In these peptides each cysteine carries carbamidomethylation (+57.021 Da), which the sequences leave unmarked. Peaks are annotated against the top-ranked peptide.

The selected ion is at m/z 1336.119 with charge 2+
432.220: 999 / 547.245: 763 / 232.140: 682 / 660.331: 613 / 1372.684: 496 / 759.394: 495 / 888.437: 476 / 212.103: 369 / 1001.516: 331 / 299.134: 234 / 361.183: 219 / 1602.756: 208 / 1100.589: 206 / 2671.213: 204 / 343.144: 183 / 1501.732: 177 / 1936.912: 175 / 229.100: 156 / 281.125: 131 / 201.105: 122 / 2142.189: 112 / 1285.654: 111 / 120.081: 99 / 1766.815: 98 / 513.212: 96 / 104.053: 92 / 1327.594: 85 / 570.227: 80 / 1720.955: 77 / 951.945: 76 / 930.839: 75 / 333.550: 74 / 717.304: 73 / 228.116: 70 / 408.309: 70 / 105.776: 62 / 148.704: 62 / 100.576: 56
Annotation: 232.14 y2; 361.18 y3; 432.22 y4; 547.25 y5; 660.33 y6; 759.39 y7; 888.44 y8; 1001.52 y9; 1100.59 y10; 1285.65 y12; 1372.68 y13; 1501.73 y14; 1936.91 y18; 229.10 b2; 343.14 b3; 513.21 b5-H2O; 570.23 b6-H2O; 717.30 b7-H2O; 201.11 a2; 1327.59 precursor-NH3^2+; 2671.21 precursor; 212.10 internal PN; 281.13 internal PNS-H2O; 299.13 internal PNS; 104.05 M immonium; 120.08 F immonium
Sequence: MPNSTGFGNYTESGQVIEVIDAEGR (prob. 0.99)
Modifications: none; Theoretical neutral mass: 2670.2232 Da; Share of listed intensity explained: 88%; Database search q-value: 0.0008; Observed mass: 2670.223 Da; Order taken from the database: M1-P2, S4-F7, G8-T11, G14-Q15, G24-R25

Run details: The peptides result from digestion with trypsin. Instrument for these spectra: Q Exactive. Fragments with a clear isotope pattern were recalculated as singly charged ions.